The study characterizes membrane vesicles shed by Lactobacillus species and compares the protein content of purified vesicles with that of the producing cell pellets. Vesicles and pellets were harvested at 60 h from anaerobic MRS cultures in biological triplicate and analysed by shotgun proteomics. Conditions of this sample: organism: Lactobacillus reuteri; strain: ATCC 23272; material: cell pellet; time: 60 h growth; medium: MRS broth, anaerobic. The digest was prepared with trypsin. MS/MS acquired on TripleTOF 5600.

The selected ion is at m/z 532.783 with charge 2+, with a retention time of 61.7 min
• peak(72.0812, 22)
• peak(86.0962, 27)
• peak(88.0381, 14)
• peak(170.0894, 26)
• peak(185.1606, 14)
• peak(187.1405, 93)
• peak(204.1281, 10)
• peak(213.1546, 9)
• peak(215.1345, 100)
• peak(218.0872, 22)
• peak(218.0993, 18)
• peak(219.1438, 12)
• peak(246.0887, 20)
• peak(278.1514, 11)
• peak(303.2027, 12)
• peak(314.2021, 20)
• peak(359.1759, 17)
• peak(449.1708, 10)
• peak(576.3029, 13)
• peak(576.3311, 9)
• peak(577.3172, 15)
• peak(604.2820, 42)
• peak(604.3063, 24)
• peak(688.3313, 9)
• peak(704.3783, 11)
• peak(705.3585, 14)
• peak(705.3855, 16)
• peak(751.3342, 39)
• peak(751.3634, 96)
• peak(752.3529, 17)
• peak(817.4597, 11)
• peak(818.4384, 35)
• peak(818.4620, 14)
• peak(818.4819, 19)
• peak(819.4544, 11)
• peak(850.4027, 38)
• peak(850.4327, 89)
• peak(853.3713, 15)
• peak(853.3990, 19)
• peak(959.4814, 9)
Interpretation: TLVFGEDVGK
How sure: 0.99
Other contenders: none
PTMs: none | Calculated mass: 1063.5550 Da | Explained intensity: 54% | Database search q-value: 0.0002 | Stretches of unproven order: T1-L2, G5-D7, G9-K10
Labelled peaks: 204.13: y(2), 303.20: y(3), 604.28: y(6), 751.36: y(7), 850.43: y(8), 215.13: b(2), 314.20: b(3), 187.14: a(2), 185.16: internal LV-CO, 213.15: internal LV, 72.08: imm. V, 86.10: imm. L/I, 88.04: imm. D